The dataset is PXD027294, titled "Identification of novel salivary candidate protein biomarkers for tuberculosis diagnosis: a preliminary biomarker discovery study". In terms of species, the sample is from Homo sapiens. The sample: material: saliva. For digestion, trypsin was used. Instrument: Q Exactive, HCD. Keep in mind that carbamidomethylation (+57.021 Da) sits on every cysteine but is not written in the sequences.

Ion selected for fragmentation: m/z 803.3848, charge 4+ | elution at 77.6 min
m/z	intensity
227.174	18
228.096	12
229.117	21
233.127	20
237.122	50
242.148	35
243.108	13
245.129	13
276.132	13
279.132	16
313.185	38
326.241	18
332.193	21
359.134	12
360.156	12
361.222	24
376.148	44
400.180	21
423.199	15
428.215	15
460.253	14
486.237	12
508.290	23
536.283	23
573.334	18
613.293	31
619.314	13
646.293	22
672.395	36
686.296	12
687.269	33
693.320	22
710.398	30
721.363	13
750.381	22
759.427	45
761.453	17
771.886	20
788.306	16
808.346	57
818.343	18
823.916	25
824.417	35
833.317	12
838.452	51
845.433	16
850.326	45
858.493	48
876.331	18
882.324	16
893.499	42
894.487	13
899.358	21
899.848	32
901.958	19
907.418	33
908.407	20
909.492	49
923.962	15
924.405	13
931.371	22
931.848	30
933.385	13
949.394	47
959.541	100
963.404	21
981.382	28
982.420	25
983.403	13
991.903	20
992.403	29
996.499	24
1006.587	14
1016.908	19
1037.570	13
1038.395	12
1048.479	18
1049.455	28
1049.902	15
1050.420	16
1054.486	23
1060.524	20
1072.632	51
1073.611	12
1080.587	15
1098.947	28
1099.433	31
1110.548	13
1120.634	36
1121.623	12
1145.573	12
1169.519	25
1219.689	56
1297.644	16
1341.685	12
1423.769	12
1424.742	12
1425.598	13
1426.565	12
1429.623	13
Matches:
* WGDAGAEYVVESTGVFTTMEK(carb)AGAHLQGGAK	moderate
Fragment matches: 332.19: y4, 359.13: b3, 460.25: y5, 573.33: y6, 687.27: b7, 710.40: y7, 721.36: y14++, 771.89: y15++, 838.45: y9, 845.43: y16++, 850.33: b8, 909.49: y10, 949.39: b9, 1048.48: b10, 1080.59: y11